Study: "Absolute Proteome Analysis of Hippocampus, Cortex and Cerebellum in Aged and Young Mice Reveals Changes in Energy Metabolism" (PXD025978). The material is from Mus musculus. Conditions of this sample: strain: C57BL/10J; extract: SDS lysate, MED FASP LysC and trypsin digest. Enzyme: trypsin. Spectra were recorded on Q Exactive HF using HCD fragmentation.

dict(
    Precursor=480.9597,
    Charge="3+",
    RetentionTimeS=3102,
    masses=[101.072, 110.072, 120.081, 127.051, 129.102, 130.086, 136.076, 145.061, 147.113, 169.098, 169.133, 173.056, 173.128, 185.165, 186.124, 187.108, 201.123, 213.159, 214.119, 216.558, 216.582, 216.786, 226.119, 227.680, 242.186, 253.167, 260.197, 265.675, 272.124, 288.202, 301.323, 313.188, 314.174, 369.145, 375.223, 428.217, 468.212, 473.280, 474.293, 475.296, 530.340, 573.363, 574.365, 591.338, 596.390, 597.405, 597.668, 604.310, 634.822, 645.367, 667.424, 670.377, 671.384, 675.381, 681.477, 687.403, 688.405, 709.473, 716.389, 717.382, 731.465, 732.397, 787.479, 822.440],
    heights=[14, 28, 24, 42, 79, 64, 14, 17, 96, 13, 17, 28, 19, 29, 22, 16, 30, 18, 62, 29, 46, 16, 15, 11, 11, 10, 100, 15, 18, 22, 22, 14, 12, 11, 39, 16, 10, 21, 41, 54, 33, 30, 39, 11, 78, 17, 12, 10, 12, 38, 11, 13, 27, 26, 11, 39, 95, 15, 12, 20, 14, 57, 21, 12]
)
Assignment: LRVLNLSDNRLK
P(correct): 0.99
Formula: C62H113N21O18; Calculated monoisotopic mass: 1439.8572 Da; Source protein: Leucine-rich repeat-containing protein 7 (Lrrc7, Q80TE7); Taxon: Mus musculus
Assignments:
ion	m/z
y1-H2O	129.102
y1-NH3	130.086
y1	147.113
y2-H2O	242.186
b2-NH3	253.167
y2	260.197
y4²⁺	265.675
y4	530.340
b10²⁺	591.338
b5	596.390
y5	645.367
a6	681.477
b6	709.473
y6	732.397